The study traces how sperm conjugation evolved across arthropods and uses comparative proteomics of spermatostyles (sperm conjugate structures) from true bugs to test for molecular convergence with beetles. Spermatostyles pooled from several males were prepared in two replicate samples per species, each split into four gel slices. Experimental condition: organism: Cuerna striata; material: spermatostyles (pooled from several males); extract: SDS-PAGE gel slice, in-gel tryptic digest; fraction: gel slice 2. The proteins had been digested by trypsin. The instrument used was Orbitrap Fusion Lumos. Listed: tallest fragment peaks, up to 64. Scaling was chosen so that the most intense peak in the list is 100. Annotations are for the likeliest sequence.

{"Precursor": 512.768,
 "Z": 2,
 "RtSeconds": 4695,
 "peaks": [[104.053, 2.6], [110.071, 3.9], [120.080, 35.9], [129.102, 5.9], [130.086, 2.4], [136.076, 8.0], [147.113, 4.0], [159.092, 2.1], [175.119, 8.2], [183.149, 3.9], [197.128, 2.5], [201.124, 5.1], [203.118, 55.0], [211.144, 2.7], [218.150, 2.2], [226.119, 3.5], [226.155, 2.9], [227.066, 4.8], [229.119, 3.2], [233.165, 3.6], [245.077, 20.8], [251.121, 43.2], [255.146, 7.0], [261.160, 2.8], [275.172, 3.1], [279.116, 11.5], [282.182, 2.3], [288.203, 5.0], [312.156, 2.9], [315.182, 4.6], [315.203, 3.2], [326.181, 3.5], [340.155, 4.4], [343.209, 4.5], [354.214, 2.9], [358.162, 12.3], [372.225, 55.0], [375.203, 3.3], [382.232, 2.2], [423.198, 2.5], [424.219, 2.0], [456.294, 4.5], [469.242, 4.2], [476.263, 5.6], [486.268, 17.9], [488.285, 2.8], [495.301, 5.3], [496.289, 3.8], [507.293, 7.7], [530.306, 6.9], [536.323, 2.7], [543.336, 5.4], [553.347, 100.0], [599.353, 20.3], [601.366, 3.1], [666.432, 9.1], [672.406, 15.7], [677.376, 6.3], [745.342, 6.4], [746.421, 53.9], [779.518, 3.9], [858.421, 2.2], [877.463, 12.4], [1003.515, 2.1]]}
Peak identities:
147.11,y1
218.15,y2
275.17,y3
372.23,y4
486.27,y5
599.35,y6
746.42,y7
877.46,y8
279.12,b2
129.10,y1-H2O
130.09,y1-NH3
201.12,y2-NH3
354.21,y4-H2O
469.24,y5-NH3
251.12,a2
226.12,internal-PGA
233.17,internal-FL-CO
261.16,internal-FL
375.20,internal-FLN
104.05,Imm-M
120.08,Imm-F
Sequence: FMFLNPGAK (confidence 99%)
Elemental formula: C49H73N11O11S | Calculated mass: 1023.5212 Da | Share of listed intensity explained: 45% | Neutral mass: 1023.521 Da | Order not fixed by the main ion series: none